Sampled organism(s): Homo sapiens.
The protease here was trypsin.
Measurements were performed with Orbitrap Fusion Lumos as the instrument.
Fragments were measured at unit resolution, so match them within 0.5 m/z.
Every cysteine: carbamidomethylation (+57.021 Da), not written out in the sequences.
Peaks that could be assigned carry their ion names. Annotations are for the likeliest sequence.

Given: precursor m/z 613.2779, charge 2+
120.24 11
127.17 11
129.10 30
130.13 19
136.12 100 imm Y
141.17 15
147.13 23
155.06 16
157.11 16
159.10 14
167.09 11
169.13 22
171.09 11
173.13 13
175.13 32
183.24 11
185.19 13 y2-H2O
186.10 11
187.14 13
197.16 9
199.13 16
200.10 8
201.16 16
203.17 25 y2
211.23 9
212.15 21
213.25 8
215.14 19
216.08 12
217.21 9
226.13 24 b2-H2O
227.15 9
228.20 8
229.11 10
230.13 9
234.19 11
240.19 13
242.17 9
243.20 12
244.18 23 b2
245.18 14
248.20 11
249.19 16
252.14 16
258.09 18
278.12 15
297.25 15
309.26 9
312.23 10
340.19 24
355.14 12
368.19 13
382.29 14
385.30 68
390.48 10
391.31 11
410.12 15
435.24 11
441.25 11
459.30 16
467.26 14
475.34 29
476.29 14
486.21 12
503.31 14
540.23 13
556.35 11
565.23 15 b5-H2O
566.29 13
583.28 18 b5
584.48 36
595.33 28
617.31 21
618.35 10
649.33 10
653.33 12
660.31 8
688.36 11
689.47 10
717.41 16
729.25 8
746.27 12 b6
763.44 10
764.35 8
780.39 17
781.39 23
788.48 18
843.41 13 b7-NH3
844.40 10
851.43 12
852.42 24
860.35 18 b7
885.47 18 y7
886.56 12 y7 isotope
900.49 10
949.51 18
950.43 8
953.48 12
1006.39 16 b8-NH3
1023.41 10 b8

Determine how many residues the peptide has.
Its length is 10 residues.

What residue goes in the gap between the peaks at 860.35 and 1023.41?
A residue mass of 163.06, that of tyrosine (Y), matches the observed gap of 163.06.

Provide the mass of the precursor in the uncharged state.
Computed: 1224.541 Da. Method: (m/z − 1.00728) × 2.

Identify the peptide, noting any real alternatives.
  ENPNQYNYIA (confident, 99%)

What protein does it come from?
Cullin-4B (CUL4B, Q13620), residues 904 to 913.

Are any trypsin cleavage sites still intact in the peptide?
None were missed.

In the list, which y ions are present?
y2 and y7.